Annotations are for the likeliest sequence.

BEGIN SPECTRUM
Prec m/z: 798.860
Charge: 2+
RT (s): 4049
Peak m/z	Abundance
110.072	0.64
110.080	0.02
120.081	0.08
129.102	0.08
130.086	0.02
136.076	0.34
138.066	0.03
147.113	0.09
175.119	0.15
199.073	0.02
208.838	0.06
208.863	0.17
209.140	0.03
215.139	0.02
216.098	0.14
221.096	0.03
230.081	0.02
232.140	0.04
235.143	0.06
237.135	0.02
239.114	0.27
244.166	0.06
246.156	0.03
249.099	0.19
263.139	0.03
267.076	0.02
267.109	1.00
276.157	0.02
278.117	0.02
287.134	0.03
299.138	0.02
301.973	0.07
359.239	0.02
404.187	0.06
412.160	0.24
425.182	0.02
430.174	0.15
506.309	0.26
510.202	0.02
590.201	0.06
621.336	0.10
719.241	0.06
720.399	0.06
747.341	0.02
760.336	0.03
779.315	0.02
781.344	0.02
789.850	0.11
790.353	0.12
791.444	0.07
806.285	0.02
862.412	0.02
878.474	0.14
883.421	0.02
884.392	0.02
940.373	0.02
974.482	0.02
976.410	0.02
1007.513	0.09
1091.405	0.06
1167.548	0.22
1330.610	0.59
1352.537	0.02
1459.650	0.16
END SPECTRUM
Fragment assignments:
y1: 175.119
y2: 246.156
y3: 359.239
y4: 506.309
y5: 621.336
y6: 720.399
y7: 791.444
y8: 878.474
y9: 1007.513
y10: 1167.548
y11: 1330.610
y12: 1459.650
b2: 267.109
b3: 430.174
b4: 590.201
b5: 719.241
b6: 806.285
b9: 1091.405
b2-H2O: 249.099
b3-H2O: 412.160
a2: 239.114
prec-H2O^2: 789.850
prec-NH3^2: 790.353
imm(H): 110.072
imm(F): 120.081
imm(Y): 136.076
Best match: HEYC(+57.02)ESAVDFIAR, confident, 99%
Elemental formula: C69H101N19O23S; Theoretical neutral mass: 1595.7038 Da; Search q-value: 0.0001; Protein match: Glycerol-3-phosphate dehydrogenase SDP6, mitochondrial (SDP6, Q9SS48); Neutral mass: 1595.705 Da; Order taken from the database: none

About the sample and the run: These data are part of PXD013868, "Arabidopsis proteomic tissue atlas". In terms of species, the sample is from Arabidopsis thaliana. Experimental condition: strain: Columbia-0; genotype: wild type. Proteins were cut into peptides with trypsin. The measurements used Q Exactive HF as the mass spectrometer and HCD for fragmentation.